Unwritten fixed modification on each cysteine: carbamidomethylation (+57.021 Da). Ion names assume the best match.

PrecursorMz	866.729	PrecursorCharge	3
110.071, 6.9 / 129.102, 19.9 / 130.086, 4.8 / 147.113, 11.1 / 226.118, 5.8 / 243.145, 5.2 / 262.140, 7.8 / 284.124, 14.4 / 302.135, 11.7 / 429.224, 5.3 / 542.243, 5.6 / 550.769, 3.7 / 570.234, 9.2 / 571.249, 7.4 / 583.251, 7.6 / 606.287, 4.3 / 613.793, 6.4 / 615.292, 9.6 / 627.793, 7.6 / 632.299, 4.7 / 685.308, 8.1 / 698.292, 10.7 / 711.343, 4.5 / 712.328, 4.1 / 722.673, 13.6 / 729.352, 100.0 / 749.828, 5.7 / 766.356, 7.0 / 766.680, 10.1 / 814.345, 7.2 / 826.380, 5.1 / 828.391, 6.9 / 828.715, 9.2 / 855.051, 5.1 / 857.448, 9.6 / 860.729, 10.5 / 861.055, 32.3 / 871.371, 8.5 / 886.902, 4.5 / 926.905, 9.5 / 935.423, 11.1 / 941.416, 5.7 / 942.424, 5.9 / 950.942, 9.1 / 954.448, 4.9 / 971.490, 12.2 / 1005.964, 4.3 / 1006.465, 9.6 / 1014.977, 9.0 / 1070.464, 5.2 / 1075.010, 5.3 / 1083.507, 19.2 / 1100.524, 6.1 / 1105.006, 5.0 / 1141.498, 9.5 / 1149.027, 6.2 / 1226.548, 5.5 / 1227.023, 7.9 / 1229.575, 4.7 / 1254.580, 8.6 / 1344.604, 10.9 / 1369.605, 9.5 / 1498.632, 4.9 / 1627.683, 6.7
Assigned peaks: y1 = 147.113; y2 = 262.140; y6 = 632.299; y7 = 729.352; y8 = 857.448; y8(2+) = 429.224; y9 = 971.490; y10 = 1100.524; y10(2+) = 550.769; y11 = 1229.575; y11(2+) = 615.292; y12 = 1344.604; y16(2+) = 886.902; y17(2+) = 950.942; y18(2+) = 1014.977; y19(2+) = 1083.507; y20(2+) = 1149.027; y20(3+) = 766.356; y22(3+) = 828.391; b3 = 302.135; b5 = 570.234; b6 = 698.292; b7 = 826.380; b8 = 941.416; b9 = 1070.464; b10 = 1141.498; b10(2+) = 571.249; b11 = 1254.580; b11(2+) = 627.793; b12 = 1369.605; b12(2+) = 685.308; b13(2+) = 749.828; b14 = 1627.683; b14(2+) = 814.345; b15(2+) = 871.371; b16(2+) = 935.423; b20(2+) = 1105.006; b22(2+) = 1226.548; y1-H2O = 129.102; y1-NH3 = 130.086; y7-H2O = 711.343; y7-NH3 = 712.328; y11-H2O(2+) = 606.287; y18-H2O(2+) = 1005.964; y18-NH3(2+) = 1006.465; b3-H2O = 284.124; b16-NH3(2+) = 926.905; a5 = 542.243; p-H2O(3+) = 860.729; p-NH3(3+) = 861.055; int. NK = 243.145; int. PGGQQD = 583.251; H immonium = 110.071; b8+i = 942.424
Candidate: DSVMHQKDEALDEENKPGGQQDK (confidence 0.99)
Modifications: none; Elemental formula: C105H168N32O43S; Monoisotopic mass: 2597.1664 Da; Matched intensity: 88%; Protein match: Microtubule-associated protein 1A (Map1a, Q9QYR6)

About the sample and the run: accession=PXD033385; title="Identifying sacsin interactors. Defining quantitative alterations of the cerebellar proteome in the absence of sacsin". The study's record names Homo sapiens and Mus musculus. Sample details: strain: C57BL/6; material: cerebellum; genotype: wild type; extract: whole tissue lysate (8 M urea); method: Orbitrap Exploris 480. The proteins underwent trypsin digestion. Fragmentation method: HCD.